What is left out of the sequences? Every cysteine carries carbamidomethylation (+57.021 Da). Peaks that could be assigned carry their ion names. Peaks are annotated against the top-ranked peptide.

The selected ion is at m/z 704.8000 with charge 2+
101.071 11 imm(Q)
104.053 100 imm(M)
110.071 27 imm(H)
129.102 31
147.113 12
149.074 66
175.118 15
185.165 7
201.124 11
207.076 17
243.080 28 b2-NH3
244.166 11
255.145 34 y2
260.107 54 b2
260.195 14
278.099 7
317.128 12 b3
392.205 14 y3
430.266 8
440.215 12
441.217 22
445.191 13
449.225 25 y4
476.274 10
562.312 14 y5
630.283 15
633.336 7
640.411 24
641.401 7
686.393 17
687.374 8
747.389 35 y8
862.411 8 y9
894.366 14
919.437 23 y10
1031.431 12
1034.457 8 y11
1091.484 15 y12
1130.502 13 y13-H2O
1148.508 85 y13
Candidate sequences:
- MQGGDGDGGALGHHV via the M+1 peak (prob. 90%)
Mods: none
Chemical formula: C56H86N20O21S
Intensity explained: 58%
Protein: Septin-2 (SEPTIN2, Q15019)
Position in protein: 347-361
Organism: Homo sapiens
Precursor neutral mass: 1407.585 Da (M+1 peak)
Residues the ladder does not order: M1-Q2, G8-A10, H14-V15

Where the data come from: Source species: Homo sapiens. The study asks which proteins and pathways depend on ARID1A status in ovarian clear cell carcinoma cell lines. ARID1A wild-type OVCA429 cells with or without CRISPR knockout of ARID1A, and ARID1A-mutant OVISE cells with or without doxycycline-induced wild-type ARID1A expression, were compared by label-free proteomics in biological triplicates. The data were collected using HCD fragmentation.